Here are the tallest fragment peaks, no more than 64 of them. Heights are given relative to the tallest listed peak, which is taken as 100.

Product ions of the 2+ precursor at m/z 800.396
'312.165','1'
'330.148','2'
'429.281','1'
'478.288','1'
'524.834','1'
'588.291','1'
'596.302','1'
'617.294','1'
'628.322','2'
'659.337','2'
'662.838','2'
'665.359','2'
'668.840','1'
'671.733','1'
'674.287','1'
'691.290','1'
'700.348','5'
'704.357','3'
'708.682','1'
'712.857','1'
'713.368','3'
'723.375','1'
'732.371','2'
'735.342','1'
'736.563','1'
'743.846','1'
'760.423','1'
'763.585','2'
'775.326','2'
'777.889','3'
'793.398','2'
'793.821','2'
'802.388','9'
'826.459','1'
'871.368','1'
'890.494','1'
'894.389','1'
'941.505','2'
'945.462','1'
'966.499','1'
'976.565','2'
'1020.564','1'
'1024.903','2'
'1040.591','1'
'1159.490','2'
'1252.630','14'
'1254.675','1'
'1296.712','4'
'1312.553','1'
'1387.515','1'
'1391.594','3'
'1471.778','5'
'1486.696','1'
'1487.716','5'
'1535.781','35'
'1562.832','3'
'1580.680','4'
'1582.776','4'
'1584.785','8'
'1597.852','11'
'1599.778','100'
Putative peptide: ISM[Oxidation]PDVDLHM[Oxidation]KGPK
Match confidence: 0.90
Also possible: none
Modified residues: oxidation on M3 and oxidation on M10
Monoisotopic mass: 1598.7797 Da
Share of listed intensity explained: 47%
Bond coverage: 7 of 13
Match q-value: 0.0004
Order not shown by the fragments: P4-V6, H9-M10, K11-K14
Ions assigned: 429.281 [y4], 713.368 [y6 +HM[Oxidation]], 826.459 [y7 +L], 941.505 [y8 +D], 1252.630 [y11 +PDV], 700.348 [y12 2+ +M[Oxidation]], 1486.696 [y13 +S], 743.846 [y13 2+], 735.342 [y13-NH3 2+], 330.148 [b3-H2O], 1599.778 [precursor]

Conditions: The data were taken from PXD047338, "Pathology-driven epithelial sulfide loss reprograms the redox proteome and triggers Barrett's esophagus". The sample derives from Homo sapiens. Recorded for this sample: material: esophageal biopsy. Enzymatic digestion was performed using trypsin. The measurements were made on timsTOF Pro 2.